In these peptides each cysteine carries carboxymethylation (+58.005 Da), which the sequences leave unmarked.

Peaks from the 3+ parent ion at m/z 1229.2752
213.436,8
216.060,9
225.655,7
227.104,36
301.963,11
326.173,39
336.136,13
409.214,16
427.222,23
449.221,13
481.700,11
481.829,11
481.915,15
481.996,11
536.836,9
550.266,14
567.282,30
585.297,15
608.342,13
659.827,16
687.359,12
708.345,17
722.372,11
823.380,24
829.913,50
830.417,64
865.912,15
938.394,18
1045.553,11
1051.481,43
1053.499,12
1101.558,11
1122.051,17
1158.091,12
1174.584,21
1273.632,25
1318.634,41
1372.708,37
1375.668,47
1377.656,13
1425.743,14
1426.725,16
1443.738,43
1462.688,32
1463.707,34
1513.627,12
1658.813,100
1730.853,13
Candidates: {"LASPSGSTSSGLEVVAPEVTSAPVSGPGILDDSATICR": "good, 90%"}
Mods: only the fixed ones | Molecular formula: C155H257N41O60S | Mass error: -0.1 ppm | From protein: Transcription intermediary factor 1-beta (Trim28, Q62318) | Organism: Mus musculus | Measured neutral mass: 3684.804 Da | Residues the ladder does not order: L1-E13, P17-A22, P23-V24, P27-I29, S33-A34, C37-R38
Fragment annotation: 227.104 -> internal PE, 326.173 -> internal PEV, 336.136 -> y2, 427.222 -> internal PEVT, 449.221 -> y3, 550.266 -> y4, 659.827 -> y12++, 708.345 -> y6, 823.380 -> y7, 829.913 -> y16++, 830.417 -> y16++ M+1, 938.394 -> y8, 1051.481 -> y9, 1122.051 -> y22++, 1174.584 -> b13, 1273.632 -> b14, 1318.634 -> y12, 1372.708 -> b15, 1375.668 -> y13, 1425.743 -> b16-H2O, 1443.738 -> b16, 1462.688 -> y14, 1658.813 -> y16

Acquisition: The sample originates from Mus musculus. Sample details: material: CD4+ T cells. Digestion of the proteins employed trypsin. Acquisition was done on Orbitrap Fusion.